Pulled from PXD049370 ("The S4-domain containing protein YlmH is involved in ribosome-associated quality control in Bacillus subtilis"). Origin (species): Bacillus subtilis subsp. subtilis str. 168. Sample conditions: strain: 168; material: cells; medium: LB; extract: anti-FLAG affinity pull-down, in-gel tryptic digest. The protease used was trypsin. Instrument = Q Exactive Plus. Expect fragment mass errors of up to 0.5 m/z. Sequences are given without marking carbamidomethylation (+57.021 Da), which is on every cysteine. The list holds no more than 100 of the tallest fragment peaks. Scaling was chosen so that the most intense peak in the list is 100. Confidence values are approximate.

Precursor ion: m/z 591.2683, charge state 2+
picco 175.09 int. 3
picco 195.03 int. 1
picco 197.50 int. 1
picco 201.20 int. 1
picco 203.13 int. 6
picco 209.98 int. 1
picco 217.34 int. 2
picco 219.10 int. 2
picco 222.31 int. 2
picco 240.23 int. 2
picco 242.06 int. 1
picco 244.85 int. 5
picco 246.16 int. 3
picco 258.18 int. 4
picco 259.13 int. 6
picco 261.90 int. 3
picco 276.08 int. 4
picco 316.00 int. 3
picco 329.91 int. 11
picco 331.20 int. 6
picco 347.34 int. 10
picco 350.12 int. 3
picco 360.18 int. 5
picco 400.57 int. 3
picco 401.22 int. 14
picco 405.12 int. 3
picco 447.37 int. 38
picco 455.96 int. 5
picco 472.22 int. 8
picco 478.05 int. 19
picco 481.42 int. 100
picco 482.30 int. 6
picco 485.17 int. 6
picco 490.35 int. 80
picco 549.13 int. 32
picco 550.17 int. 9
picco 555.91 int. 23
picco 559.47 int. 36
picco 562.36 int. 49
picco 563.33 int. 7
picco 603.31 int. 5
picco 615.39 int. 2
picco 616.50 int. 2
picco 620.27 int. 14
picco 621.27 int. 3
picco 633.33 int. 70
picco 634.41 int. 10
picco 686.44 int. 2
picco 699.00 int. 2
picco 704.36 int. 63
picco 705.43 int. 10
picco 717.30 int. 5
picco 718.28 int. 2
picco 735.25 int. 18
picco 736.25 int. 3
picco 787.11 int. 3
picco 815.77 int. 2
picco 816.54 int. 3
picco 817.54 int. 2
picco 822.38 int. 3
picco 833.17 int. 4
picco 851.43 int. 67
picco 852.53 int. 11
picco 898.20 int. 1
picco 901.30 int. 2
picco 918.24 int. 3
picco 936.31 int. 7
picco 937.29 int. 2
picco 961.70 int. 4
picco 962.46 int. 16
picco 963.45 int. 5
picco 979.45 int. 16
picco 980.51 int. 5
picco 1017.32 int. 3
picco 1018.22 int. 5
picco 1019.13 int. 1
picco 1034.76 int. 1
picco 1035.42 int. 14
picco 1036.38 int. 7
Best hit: AMQM(+15.99)AADSNVK, confident
Molecular formula: C46H80N14O18S2
Error: +0.3 ppm
Matched intensity: 80%
Bond coverage: 10 of 10
Source protein: Putative methyl-accepting chemotaxis protein YoaH (yoaH, C0SP89)
Species: Bacillus subtilis
Precursor neutral mass: 1180.522 Da
What each peak is: 175.09 a2, 203.13 b2, 246.16 y2, 331.20 b3, 360.18 y3, 447.37 y4, 478.05 b4, 481.42 y9-H2O(2+), 490.35 y9(2+), 549.13 b5, 550.17 b5 isotope, 555.91 y10(2+), 562.36 y5, 563.33 y5 isotope, 603.31 b6-NH3, 615.39 y6-H2O, 620.27 b6, 621.27 b6 isotope, 633.33 y6, 634.41 y6 isotope, 686.44 y7-H2O, 704.36 y7, 705.43 y7 isotope, 717.30 b7-H2O, 735.25 b7, 736.25 b7 isotope, 822.38 b8, 851.43 y8, 852.53 y8 isotope, 936.31 b9, 937.29 b9 isotope, 962.46 y9-NH3, 963.45 y9-NH3 isotope, 979.45 y9, 980.51 y9 isotope, 1017.32 b10-H2O, 1035.42 b10, 1036.38 b10 isotope